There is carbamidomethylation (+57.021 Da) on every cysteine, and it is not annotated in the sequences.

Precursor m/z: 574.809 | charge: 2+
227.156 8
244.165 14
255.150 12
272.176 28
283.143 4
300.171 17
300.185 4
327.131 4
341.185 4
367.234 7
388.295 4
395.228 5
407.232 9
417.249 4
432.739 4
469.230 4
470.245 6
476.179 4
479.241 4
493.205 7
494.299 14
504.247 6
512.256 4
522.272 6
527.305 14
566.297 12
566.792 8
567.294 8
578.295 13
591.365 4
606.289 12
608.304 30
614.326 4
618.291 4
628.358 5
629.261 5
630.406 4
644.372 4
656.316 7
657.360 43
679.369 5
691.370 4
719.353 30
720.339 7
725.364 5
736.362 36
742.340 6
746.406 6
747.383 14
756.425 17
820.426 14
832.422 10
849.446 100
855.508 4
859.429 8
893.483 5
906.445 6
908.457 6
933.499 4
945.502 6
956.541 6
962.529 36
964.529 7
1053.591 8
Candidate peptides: {"WLLQSNYPK": "99%"}
Modifications: none
Theoretical neutral mass: 1147.6026 Da
Intensity explained: 45%
Cleavages seen: 6 of 8
Neutral mass: 1147.603 Da
Ion assignments: y2 at 244.165, a2 at 272.176, b2 at 300.171, y3 at 407.232, internal QSNY at 493.205, y4-NH3 at 504.247, prec-NH3++ at 566.297, y5 at 608.304, b6-NH3 at 725.364, y6 at 736.362, y7-NH3 at 832.422, y7 at 849.446, y8-NH3 at 945.502, y8 at 962.529

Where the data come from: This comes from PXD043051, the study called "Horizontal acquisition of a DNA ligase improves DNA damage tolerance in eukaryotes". Derived from Adineta vaga. Bdelloid rotifer Adineta vaga was exposed to X-ray radiation and its soluble proteome was compared with non-irradiated animals at several times after irradiation. The aim was to find proteins induced by ionizing radiation, such as a horizontally acquired DNA ligase. The sample: material: whole animal soluble protein extract. Enzymatic digestion was performed using trypsin. Spectra were acquired on timsTOF Pro.